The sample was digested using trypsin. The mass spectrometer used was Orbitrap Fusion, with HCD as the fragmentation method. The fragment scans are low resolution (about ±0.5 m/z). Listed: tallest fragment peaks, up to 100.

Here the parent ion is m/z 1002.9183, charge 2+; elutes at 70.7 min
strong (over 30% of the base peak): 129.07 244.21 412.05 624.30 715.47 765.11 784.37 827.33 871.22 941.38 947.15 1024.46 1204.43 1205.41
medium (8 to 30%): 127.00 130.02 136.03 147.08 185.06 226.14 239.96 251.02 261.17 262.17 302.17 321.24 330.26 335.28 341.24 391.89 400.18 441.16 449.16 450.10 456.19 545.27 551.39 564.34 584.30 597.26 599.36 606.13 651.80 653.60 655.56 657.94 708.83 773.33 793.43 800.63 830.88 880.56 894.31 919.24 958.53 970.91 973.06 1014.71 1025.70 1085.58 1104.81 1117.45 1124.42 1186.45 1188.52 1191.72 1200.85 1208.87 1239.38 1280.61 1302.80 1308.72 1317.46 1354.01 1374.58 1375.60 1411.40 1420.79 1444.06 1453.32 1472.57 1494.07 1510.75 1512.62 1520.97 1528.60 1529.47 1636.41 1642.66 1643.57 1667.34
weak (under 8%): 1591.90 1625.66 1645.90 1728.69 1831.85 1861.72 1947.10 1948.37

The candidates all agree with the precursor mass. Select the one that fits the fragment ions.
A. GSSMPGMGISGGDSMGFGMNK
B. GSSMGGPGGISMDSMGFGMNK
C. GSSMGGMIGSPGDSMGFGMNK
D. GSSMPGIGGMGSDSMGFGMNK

B, GSSMGGPGGISMDSMGFGMNK. b and y ions matched: 9 for A, 15 for B, 11 for C and 10 for D.

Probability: 99%
Peaks accounted for: [(127.00, "b2-H2O"), (129.07, "y1-H2O"), (147.08, "y1"), (261.17, "y2"), (449.16, "y4"), (765.11, "y15++"), (773.33, "a10"), (784.37, "y7"), (793.43, "y16++"), (871.22, "y8"), (1117.45, "y10"), (1186.45, "y11-H2O"), (1204.43, "y11"), (1205.41, "y11 isotope"), (1317.46, "y12"), (1374.58, "y13"), (1375.60, "y13 isotope"), (1528.60, "y15"), (1529.47, "y15 isotope"), (1625.66, "y17-NH3"), (1642.66, "y17"), (1643.57, "y17 isotope")]